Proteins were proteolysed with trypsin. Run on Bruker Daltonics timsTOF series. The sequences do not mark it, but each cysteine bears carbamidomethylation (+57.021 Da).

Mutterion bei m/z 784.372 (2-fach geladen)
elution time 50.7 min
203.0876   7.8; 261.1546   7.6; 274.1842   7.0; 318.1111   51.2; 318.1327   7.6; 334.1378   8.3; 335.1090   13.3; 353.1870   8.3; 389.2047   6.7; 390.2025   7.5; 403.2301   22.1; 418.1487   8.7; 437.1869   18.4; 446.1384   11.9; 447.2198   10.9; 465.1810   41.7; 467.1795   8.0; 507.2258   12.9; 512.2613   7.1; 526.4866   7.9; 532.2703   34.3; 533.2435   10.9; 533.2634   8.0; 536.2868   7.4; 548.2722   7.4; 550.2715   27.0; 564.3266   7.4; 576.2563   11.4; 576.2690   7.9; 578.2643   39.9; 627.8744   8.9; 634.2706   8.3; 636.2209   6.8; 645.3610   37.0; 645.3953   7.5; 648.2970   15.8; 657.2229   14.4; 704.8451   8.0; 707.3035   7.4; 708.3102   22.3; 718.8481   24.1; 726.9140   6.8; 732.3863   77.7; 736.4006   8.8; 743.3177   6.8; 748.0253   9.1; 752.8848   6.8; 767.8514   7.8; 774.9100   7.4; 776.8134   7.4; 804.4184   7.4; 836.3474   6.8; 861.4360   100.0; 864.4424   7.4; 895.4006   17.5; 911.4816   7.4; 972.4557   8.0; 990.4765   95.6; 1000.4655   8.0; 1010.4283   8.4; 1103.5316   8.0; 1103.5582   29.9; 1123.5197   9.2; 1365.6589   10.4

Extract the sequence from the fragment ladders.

For the precursor at m/z 784.372 in charge state 2+, the neutral mass is 1566.729 Da.

Stepping through the y ions from the C-terminus, beginning from water plus a proton (19.018):
y2 274.1842: +255.1664 = a gap (could be R + V, in either order)
y3 403.2301: +129.0459 = E
y4 532.2703: +129.0402 = E
y5 645.3610: +113.0907 = L/I
y6 732.3863: +87.0253 = S
y7 861.4360: +129.0497 = E
y8 990.4765: +129.0405 = E
y9 1103.5582: +113.0817 = L/I
y11 1365.6589: +262.1007 = a gap (could be D + F, or M + M, in either order)
From the final y ion to the full peptide (MH+): 202.08 = a gap (could be A + M, or D + S, or T + T, in either order)

In the b series, reading runs from the N-terminus and begins at a proton (1.007):
b2 203.0876: +202.0803 = a gap (could be A + M, or T + T, in either order)
b3 318.1111: +115.0235 = D
b4 465.1810: +147.0699 = F
b5 578.2643: +113.0833 = L/I
b6 707.3035: +129.0392 = E
b7 836.3474: +129.0439 = E

From these steps alone: <gap 202.0803>DFLEESLEE<gap 255.1664>. Each L may be isoleucine.

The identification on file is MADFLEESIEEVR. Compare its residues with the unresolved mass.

- MA: calculated 202.078, observed 202.0803
- VR: calculated 255.170, observed 255.1664
Total: 1566.724 Da calculated, 1566.729 Da from the precursor.

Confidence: 0.99
Peak labels:
y2+ +VR 274.1842
y3+ +E 403.2301
y4+ +E 532.2703
y5+ +I 645.3610
y6+ +S 732.3863
y7+ +E 861.4360
y8+ +E 990.4765
y9+ +L 1103.5582
y11+ +DF 1365.6589
y12++ +A 718.8481
b2+ +MA 203.0876
b3+ +D 318.1111
b4+ +F 465.1810
b5+ +L 578.2643
b6+ +E 707.3035
b7+ +E 836.3474
y8-H2O+ 972.4557
a4+ 437.1869
a5+ 550.2715
int(ADF) 334.1378
int(FLE) 390.2025